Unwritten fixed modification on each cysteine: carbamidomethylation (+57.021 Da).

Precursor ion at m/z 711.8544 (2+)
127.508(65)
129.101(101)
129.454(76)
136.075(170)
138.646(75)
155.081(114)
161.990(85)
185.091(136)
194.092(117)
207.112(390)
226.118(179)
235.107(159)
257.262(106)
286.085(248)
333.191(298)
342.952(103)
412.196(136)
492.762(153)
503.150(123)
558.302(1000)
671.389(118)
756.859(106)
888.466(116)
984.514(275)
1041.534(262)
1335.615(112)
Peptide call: FSFGPSEIPQWK (0.99)
Calculated mass: 1421.6980 Da; Mass error: -2.6 ppm; Bonds covered: 6 of 11; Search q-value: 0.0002; From protein: ABC transport system permease protein (Fjoh_1460, A5FJY0); Taxon: Flavobacterium johnsoniae
Marked peaks:
127.508(65) <n/a>
129.101(101) <y1-H2O>
129.454(76) <n/a>
136.075(170) <n/a>
138.646(75) <n/a>
155.081(114) <internal GP>
161.990(85) <n/a>
185.091(136) <internal PS>
194.092(117) <n/a>
207.112(390) <a2>
226.118(179) <internal PQ>
235.107(159) <b2>
257.262(106) <n/a>
286.085(248) <n/a>
333.191(298) <y2>
342.952(103) <n/a>
412.196(136) <internal PQW>
492.762(153) <y8++>
503.150(123) <n/a>
558.302(1000) <y4>
671.389(118) <y5>
756.859(106) <n/a>
888.466(116) <n/a>
984.514(275) <y8>
1041.534(262) <y9>
1335.615(112) <n/a>

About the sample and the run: Organism(s): Flavobacterium johnsoniae UW101. Sample details: strain: UW101; extract: SDS-PAGE gel bands, trypsin digest. The proteins underwent trypsin digestion. Data were collected on Orbitrap Fusion Lumos.